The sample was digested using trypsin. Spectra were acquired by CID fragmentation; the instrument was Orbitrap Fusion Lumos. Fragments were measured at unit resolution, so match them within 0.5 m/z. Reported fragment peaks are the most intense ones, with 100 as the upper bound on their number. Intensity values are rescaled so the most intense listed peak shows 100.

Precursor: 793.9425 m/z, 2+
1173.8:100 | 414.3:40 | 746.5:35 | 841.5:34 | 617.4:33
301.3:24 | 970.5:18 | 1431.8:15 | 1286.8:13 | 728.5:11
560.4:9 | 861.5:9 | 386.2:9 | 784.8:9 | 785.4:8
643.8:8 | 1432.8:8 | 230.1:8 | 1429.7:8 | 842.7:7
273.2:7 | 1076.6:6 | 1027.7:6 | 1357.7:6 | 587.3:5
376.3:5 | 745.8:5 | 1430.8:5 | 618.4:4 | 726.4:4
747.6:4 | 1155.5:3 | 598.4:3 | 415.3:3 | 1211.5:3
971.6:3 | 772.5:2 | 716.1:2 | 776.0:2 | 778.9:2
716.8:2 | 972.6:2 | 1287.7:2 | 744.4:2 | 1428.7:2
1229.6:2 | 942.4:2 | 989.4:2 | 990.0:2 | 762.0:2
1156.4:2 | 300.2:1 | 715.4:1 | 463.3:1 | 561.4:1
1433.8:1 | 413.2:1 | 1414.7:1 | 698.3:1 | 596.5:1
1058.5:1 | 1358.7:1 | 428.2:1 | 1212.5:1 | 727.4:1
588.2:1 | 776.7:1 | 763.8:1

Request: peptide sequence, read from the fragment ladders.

The precursor appears at m/z 793.9425 with charge 2+; its neutral mass is 1585.870 Da.

y series, reading in from the C-terminus, initial value water plus a proton (19.018):
y1 376.3: +357.3 = K(+229.16)
y3 560.4: +184.1 = perhaps A + L/I, or P + S (order unknown)
y4 617.4: +57.0 = G
y5 746.5: +129.1 = E
y6 861.5: +115.0 = D
y8 1076.6: +215.1 = perhaps N + T, or Q + S (order unknown)
y9 1173.8: +97.2 = P
y10 1286.8: +113.0 = L/I
Beyond the last y ion, up to the whole peptide (MH+): 300.1 = A with the terminal +229.16

The b ions, taken from the N-terminus, build up from a proton (1.007):
b1 301.3: +300.3 = A with the terminal +229.16
b2 414.3: +113.0 = L/I
b4 598.4: +184.1 = perhaps A + L/I, or P + S (order unknown)
b5 726.4: +128.0 = Q
b6 841.5: +115.1 = D
b7 970.5: +129.0 = E
b8 1027.7: +57.2 = G
b10 1211.5: +183.8 = perhaps A + L/I, or P + S (order unknown)
Final b -> MH+ less water: 357.4 = K(+229.16)

The complement of y 1076.6 lies 87.1 from b 598.4: S

That gives [TMT6plex]-ALPSQDEG{183.8}K[TMT6plex]; these steps do not settle the rest. L is written for L/I.

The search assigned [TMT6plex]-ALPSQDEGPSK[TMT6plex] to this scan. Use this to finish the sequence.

183.8 = PS (calculated 184.085)
The whole peptide comes to 1585.872 Da, against 1585.870 measured.

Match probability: 0.99
Ions assigned: a1 at 273.2; b1 at 301.3; y1 at 376.3; a2 at 386.2; b2 at 414.3; b2 isotope at 415.3; y3 at 560.4; y3 isotope at 561.4; y9++ at 587.3; b4 at 598.4; y4 at 617.4; y4 isotope at 618.4; y10++ at 643.8; b5 at 726.4; b5 isotope at 727.4; y5-H2O at 728.5; y5 at 746.5; y5 isotope at 747.6; precursor-H2O++ at 784.8; b6 at 841.5; y6 at 861.5; b7 at 970.5; b8 at 1027.7; y8 at 1076.6; y9-H2O at 1155.5; y9-H2O isotope at 1156.4; y9 at 1173.8; b10 at 1211.5; b10 isotope at 1212.5; y10 at 1286.8; y10 isotope at 1287.7